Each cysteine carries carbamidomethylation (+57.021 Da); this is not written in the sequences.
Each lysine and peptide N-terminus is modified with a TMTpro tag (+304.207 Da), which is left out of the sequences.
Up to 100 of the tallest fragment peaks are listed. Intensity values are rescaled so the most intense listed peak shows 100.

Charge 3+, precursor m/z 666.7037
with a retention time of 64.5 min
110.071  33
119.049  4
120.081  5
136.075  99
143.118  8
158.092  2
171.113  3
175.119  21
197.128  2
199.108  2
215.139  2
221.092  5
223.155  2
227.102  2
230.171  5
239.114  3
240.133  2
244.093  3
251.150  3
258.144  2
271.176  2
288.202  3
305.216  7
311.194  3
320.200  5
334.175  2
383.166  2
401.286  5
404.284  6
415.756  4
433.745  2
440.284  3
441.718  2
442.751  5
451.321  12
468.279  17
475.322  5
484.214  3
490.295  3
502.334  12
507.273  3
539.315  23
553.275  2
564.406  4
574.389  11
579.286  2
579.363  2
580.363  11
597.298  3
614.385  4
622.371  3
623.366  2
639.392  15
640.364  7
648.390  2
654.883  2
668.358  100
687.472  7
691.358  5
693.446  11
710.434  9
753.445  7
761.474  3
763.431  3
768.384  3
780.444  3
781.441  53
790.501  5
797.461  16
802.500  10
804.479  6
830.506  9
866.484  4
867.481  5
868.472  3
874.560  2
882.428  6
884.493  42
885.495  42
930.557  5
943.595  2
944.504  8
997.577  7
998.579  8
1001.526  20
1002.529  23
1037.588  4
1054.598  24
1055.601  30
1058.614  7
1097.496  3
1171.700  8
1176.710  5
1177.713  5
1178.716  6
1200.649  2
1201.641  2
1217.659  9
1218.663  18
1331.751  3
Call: YAEIYGISSAHTLLR
Estimated confidence: 99%
Modifications: only the fixed ones
Precursor mass error: -0.7 ppm
Explained intensity: 72%
Backbone bonds with an ion: 14 of 14
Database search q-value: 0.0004
Protein: Alpha-aminoadipic semialdehyde synthase, mitochondrial (AASS, Q9UDR5)
Protein positions: 708-722
Organism: Homo sapiens
Neutral mass: 1997.089 Da
What each peak is: [(110.071, "immonium H"), (136.075, "immonium Y"), (143.118, "int GI-CO"), (158.092, "y_1-NH3"), (171.113, "int GI"), (175.119, "y_1"), (197.128, "int TL-H2O"), (215.139, "int TL"), (221.092, "int YG"), (239.114, "int HT"), (240.133, "int GIS-H2O"), (258.144, "int GIS"), (271.176, "y_2-NH3"), (288.202, "y_2"), (305.216, "intact tag"), (311.194, "y_5-H2O^2"), (320.200, "y_5^2"), (334.175, "int IYG"), (383.166, "int SSAH"), (401.286, "y_3"), (433.745, "y_8-H2O^2"), (440.284, "a_1"), (442.751, "y_8^2"), (468.279, "b_1"), (502.334, "y_4"), (539.315, "b_2"), (622.371, "y_5-NH3"), (639.392, "y_5"), (640.364, "a_3"), (668.358, "b_3"), (710.434, "y_6"), (753.445, "a_4"), (763.431, "b_4-H2O"), (781.441, "b_4"), (797.461, "y_7"), (866.484, "y_8-H2O"), (884.493, "y_8"), (885.495, "y_8 iso1"), (944.504, "b_5"), (997.577, "y_9"), (1001.526, "b_6"), (1002.529, "b_6 iso1"), (1054.598, "y_10"), (1055.601, "y_10 iso1"), (1201.641, "b_8"), (1217.659, "y_11")]

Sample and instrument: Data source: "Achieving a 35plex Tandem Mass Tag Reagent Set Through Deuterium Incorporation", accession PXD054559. Organism: Homo sapiens. Recorded for this sample: material: cells. Cleavage enzyme: trypsin. The technique used to fragment the peptides was HCD.